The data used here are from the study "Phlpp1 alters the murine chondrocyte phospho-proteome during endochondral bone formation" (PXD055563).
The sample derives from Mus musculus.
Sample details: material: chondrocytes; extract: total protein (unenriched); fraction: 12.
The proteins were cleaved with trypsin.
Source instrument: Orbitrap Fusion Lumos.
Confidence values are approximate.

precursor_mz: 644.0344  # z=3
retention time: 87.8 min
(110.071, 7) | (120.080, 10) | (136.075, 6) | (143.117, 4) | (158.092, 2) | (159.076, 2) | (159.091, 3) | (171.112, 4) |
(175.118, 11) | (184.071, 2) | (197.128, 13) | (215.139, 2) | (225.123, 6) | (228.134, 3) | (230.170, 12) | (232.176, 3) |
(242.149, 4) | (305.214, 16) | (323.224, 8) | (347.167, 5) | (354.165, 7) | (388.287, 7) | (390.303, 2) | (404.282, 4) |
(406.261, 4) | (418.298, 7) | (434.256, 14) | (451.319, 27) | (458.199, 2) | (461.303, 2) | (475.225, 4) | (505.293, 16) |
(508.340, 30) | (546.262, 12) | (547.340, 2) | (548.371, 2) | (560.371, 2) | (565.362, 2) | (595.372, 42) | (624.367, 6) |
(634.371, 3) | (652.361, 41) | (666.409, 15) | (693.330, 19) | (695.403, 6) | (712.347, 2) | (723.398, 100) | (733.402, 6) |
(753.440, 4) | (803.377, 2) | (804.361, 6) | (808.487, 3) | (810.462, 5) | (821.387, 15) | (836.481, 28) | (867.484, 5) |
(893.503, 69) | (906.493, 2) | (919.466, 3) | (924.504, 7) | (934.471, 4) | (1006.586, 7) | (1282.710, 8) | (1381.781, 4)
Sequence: [TMTpro]-EAFAIGLGGGSASGK[TMTpro] (prob. 0.99)
Modifications: a TMTpro tag on the N-terminus and a TMTpro tag on K15 | Explained intensity: 70% | Cleavages seen: 14 of 14 | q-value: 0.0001 | Species: Mus musculus
Labelled peaks:
723.398	b4
893.503	b6
595.372	y3
652.361	b3
508.340	y2
836.481	b5
451.319	y1
305.214	whole tag
505.293	b2
666.409	y4
434.256	b1
120.080	F immonium
924.504	y8
1006.586	b7
695.403	a4
624.367	a3
867.484	y7
810.462	y6
406.261	a1
753.440	y5
143.117	int(IG-CO)
171.112	int(IG)
242.149	int(AIG)
808.487	a5
228.134	int(GLG)
906.493	y8-H2O
159.076	int(SA)